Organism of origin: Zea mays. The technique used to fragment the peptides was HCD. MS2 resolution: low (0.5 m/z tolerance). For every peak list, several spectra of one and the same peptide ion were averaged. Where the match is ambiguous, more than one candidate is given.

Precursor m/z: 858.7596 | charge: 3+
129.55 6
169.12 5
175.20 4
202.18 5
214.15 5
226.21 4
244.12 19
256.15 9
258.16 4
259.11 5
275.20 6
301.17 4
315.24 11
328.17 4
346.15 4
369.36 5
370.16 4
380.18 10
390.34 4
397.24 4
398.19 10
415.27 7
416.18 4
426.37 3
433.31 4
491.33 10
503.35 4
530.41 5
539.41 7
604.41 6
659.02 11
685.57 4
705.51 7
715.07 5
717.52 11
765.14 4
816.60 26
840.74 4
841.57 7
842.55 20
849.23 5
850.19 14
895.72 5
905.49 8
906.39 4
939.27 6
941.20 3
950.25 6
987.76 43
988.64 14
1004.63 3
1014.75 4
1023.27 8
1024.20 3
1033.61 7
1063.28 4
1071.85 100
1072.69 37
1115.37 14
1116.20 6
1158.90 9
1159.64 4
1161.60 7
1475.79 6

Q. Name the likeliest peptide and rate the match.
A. SGNSSPAPSSSGVRPSDSTSLSTIAPK [99%]

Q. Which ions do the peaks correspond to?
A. 1071.85: y(22)++, 987.76: y(20)++, 816.60: y(8), 244.12: y(2), 1115.37: b(13) or y(23)++, 659.02: y(20)+++, 315.24: y(3), 1158.90: y(24)++, 1023.27: y(21)++, 415.27: b(5)-H2O, 939.27: y(19)++, 259.11: b(3), 895.72: y(18)++, 530.41: b(6), 226.21: y(2)-H2O, 433.31: b(5), 346.15: b(4), 328.17: b(4)-H2O, 1004.63: y(10)

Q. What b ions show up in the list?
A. b3, b4, b5 and b6.

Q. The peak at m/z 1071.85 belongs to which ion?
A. m/z 1071.85 is y(22)++: the last 22 residues (PAPSSSGVRPSDSTSLSTIAPK), charge 2+.

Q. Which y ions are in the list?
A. y2, y3, y8, y10, y18, y19, y20, y21, y22 and y24.

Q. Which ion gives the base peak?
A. m/z: 1071.85 | Ion: y(22)++ | Description: the last 22 residues (PAPSSSGVRPSDSTSLSTIAPK), charge 2+